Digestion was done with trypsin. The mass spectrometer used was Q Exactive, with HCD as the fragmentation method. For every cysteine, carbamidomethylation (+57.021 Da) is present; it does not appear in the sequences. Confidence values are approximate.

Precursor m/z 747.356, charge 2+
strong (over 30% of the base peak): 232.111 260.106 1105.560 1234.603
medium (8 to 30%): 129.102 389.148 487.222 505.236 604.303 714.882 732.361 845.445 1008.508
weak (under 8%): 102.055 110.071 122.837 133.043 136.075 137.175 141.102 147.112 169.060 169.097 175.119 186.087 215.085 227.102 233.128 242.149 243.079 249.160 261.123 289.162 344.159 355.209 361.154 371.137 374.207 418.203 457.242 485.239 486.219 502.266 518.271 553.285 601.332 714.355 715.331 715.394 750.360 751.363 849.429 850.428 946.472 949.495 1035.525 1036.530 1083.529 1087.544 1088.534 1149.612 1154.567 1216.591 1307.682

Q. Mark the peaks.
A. 175.119 = y1, 289.162 = y2, 418.203 = y3, 505.236 = y4, 604.303 = y5, 732.361 = y6, 845.445 = y7, 1008.508 = y8, 1105.560 = y9, 553.285 = y9^2, 1234.603 = y10, 260.106 = b2, 389.148 = b3, 487.222 = y4-H2O, 714.355 = y6-H2O, 715.331 = y6-NH3, 1087.544 = y9-H2O, 1088.534 = y9-NH3, 1216.591 = y10-H2O, 371.137 = b3-H2O, 133.043 = a1, 232.111 = a2, 361.154 = a3, 227.102 = int(EP), 233.128 = int(PY-CO), 242.149 = int(IQ), 261.123 = int(PY), 374.207 = int(PYI), 502.266 = int(PYIQ), 601.332 = int(PYIQV), 102.055 = immonium E, 136.075 = immonium Y

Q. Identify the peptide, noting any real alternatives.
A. CVEPYIQVSENR - 99%
Likely also present: GQGTLSVVTMYHAK, 2+, precursor 746.38. Ions: 147.112 = y1, 186.087 = b2, 344.159 = b4, 355.209 = y3, 457.242 = b5, 518.271 = y4, 750.360 = y6, 849.429 = y7, 1035.525 = y9